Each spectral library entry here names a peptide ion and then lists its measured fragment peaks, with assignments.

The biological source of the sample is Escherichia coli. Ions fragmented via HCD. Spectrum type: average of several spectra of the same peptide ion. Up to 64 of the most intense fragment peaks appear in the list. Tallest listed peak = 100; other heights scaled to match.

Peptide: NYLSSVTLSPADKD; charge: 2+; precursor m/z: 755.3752
110.072 8
120.081 13
129.102 34
130.065 4
130.086 11
136.076 41 immonium Y
143.118 4
146.060 8
147.113 19
157.133 4
159.077 4 int AD-CO
173.128 4
175.119 13
185.165 11
186.087 9
187.071 5 int AD
187.108 4 int SV
187.144 5 int TL-CO
191.082 4
197.128 4 int TL-H2O
200.102 5
204.135 13
213.160 4
215.139 6 int TL
216.098 10
226.119 19
228.134 4
229.118 9
233.092 13
242.150 5
244.130 8 y2-H2O
249.160 4
250.118 100 a2
256.130 4 int SPA
261.087 4 b2-NH3
262.140 9 y2
270.145 4
278.113 50 b2
284.124 8 int PAD
297.155 4
369.176 6
371.155 6 int SPAD
373.185 8 y7++
374.171 7 b3-NH3
377.166 8 y3
391.198 44 b3
412.219 23 int PADK
428.288 4
470.259 5
478.230 4 b4
499.251 7
527.246 4 y5-H2O
545.257 65 y5
614.277 4 y6-H2O
632.289 33 y6
677.323 20
745.372 10 y7
846.419 25 y8
905.433 11
945.487 7 y9
1032.520 12 y10
1101.536 4 y11-H2O
1119.554 37 y11
1232.635 20 y12
Estimated probability: 99%

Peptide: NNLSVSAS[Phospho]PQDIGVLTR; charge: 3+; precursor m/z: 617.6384
173.092 97
175.119 6 y1
185.092 5
191.085 6
201.087 100
201.124 4
217.082 7
219.080 8
226.118 19
229.093 13 b2
233.095 4
243.079 5
244.093 4
260.106 7
262.140 22
263.117 4
277.154 5
300.130 5
303.146 5
330.111 7
332.128 4
341.145 20 int PQD
342.181 6 b3
348.122 5
361.094 6
380.146 13
389.251 9 y3
409.208 36
411.200 9 b4-H2O
428.175 4
460.225 4
469.231 5
488.320 7 y4
491.273 8 y9-NH3++
493.233 9
499.785 16 y9++
510.267 9 b5-H2O
512.190 4
520.256 4
522.293 18
545.341 58 y5
597.290 4
658.424 20 y6
660.430 9
685.356 18
686.359 25
737.358 6
738.343 5
755.362 8 y14++
773.450 31 y7
797.391 5
814.398 11
815.401 21
860.544 5
884.474 6
901.417 29
902.430 77
975.571 16
998.562 8 y9
1015.466 5
1032.471 13
1033.473 80
1144.504 4
1162.519 4
Estimated probability: 90%

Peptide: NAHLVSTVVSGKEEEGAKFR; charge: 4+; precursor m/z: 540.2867
158.093 6 a2
169.097 8
175.119 16 y1
186.124 13 int GK
197.128 6
199.180 11
209.103 12 int AH
219.115 10
240.097 20
244.092 9
262.139 9
289.674 8 y5++
300.082 11
317.108 8
322.188 9 y2
323.146 15 b3
363.188 14
369.140 19
413.211 13 y11+++
436.230 17 b4
439.175 9
446.233 11 y12+++
450.283 7 y3
464.880 15
483.236 6 y8++
487.684 6
494.017 8 y18++++
496.191 14
510.255 16
512.226 14
522.207 29
522.754 6
531.769 24
535.301 22 b5
536.297 6 b5 M+1
547.286 12 y9++
575.796 29 y10++
578.342 16 y5
581.292 37
604.322 7 b6-H2O
610.306 9 y11-H2O++
612.283 6
612.772 14
619.312 100 y11++
622.330 6 b6
648.288 16
658.362 9
659.843 7 y12-H2O++
668.846 62 y12++
687.357 16
694.375 13
696.815 12
699.340 7
705.368 28 b7-H2O
707.385 13 y6
718.383 10 y13++
723.379 13 b7
804.437 18 b8-H2O
812.419 9 y15++
822.448 8 b8
823.421 23
833.418 11
836.426 19 y7
965.468 27 y8
Estimated probability: 99%

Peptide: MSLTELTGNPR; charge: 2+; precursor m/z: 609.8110
86.097 100 immonium L/I
104.053 36 immonium M
110.072 10
120.081 26
124.516 9
124.527 12
124.539 10
124.545 14
124.556 14
124.566 12
124.576 7
129.102 7
146.063 7
147.113 8
157.133 8
173.128 7
175.119 15 y1
185.128 6
185.165 55
191.085 13 a2
197.128 7
201.069 11 b2-H2O
201.123 12
205.100 7
213.160 35
215.085 14
215.139 9
217.137 12
219.080 17 b2
231.097 6
233.095 24
234.123 31
245.132 17
255.145 7 y2-NH3
256.166 6
262.118 13
272.172 11 y2
301.781 11
314.152 14 b3-H2O
333.155 10
346.125 19
346.179 14
348.121 10
355.069 15
364.135 14
365.138 15
366.131 8
443.235 17 y4
544.284 29 y5
657.368 28 y6
684.392 9
685.395 13
786.409 25 y7
819.437 9
820.437 16
848.379 6
849.378 7
887.457 29 y8
890.475 8
891.474 20
892.475 21
1000.541 6 y9
1004.560 17
1005.561 29
Estimated probability: 99%